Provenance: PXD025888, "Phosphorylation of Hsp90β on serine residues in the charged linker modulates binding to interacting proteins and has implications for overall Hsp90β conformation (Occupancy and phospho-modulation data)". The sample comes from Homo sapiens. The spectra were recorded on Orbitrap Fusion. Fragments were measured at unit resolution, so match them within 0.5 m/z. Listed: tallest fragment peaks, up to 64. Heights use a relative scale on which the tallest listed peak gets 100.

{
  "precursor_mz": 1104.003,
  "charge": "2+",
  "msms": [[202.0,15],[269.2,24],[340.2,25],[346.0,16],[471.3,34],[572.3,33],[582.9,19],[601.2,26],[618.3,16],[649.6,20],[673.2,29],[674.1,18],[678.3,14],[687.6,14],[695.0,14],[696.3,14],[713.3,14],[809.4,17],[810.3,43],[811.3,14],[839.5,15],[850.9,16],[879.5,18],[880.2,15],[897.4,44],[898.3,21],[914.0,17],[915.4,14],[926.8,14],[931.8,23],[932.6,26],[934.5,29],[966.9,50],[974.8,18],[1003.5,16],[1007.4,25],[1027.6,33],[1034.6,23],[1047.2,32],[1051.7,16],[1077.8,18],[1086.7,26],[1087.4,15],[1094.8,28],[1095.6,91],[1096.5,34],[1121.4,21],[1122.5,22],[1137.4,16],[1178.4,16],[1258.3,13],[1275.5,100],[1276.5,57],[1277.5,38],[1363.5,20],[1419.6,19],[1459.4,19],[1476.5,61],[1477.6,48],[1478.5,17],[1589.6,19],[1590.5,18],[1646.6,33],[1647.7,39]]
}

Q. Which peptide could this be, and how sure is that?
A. NSGSSQGLGGSPGSHSHTTMANK(+8.01) (prob. 99%)

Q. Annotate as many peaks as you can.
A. [(1275.5, "y12"), (1476.5, "y15"), (1276.5, "y12 M+1"), (1477.6, "y15 M+1"), (897.4, "y8"), (810.3, "y7"), (1647.7, "y17 M+1"), (471.3, "y4"), (572.3, "y5"), (1646.6, "y17"), (1047.2, "y22++"), (673.2, "y6"), (934.5, "b20++"), (1094.8, "p-H2O++"), (1086.7, "b13"), (601.2, "b7-NH3"), (932.6, "b11"), (340.2, "y3"), (269.2, "y2"), (1034.6, "y9"), (898.3, "y8 M+1"), (1121.4, "y10"), (1419.6, "y14"), (1589.6, "y16"), (1590.5, "y16 M+1"), (618.3, "b7"), (1003.5, "y21++"), (346.0, "b4"), (1178.4, "y11"), (202.0, "b2"), (811.3, "y7 M+1"), (713.3, "b8-H2O"), (915.4, "b11-NH3")]

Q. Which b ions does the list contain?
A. b2, b4, b7, b11, b13 and b20.

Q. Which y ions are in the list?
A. y2, y3, y4, y5, y6, y7, y8, y9, y10, y11, y12, y14, y15, y16, y17, y21 and y22.

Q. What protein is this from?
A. Bargin (BARGIN, Q6ZT62), residues 173 to 195 (other genes whose proteins hold it: 1).

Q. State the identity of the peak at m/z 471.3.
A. The m/z 471.3 peak is y4, meaning the last 4 residues (MANK), charge 1+.